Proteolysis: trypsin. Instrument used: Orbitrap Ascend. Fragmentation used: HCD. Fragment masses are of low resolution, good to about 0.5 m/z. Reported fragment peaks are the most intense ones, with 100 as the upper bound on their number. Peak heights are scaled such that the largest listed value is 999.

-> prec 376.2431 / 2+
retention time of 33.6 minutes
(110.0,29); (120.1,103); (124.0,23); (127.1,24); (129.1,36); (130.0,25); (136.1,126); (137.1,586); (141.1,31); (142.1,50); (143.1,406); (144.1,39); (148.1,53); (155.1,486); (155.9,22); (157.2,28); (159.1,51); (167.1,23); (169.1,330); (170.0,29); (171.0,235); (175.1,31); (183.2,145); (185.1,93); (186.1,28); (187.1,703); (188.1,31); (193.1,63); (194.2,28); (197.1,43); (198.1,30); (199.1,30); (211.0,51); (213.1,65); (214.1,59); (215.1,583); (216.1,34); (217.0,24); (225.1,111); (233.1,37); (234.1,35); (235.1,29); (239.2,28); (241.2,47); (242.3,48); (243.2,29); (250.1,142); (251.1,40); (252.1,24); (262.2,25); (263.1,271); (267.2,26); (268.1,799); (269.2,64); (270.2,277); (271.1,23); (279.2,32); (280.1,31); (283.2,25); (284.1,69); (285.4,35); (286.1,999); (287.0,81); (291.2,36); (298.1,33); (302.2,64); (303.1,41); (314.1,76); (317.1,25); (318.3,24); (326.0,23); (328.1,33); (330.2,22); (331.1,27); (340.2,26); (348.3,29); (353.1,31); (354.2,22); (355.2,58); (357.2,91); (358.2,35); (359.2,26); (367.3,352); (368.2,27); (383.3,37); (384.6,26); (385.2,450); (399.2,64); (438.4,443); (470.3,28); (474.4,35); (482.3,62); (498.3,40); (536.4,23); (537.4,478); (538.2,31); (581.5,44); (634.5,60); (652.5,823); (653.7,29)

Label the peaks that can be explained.
m/z 286.1: a(3)
m/z 652.5: y(6)
m/z 268.1: y(2)
m/z 187.1: a(2)
m/z 137.1: y(1)-H2O
m/z 215.1: b(2)
m/z 155.1: y(1)
m/z 537.4: y(5)
m/z 385.2: b(4)
m/z 438.4: y(4)
m/z 250.1: y(2)-H2O
m/z 357.2: a(4)
m/z 314.1: b(3)
m/z 197.1: b(2)-H2O
m/z 538.2: y(5) M+1

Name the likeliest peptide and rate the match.
VDVAVLK[Label:13C(6)15N(2)], confident

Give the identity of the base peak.
m/z 286.1 is a(3): the first 3 residues (VDV), charge 1+, minus CO.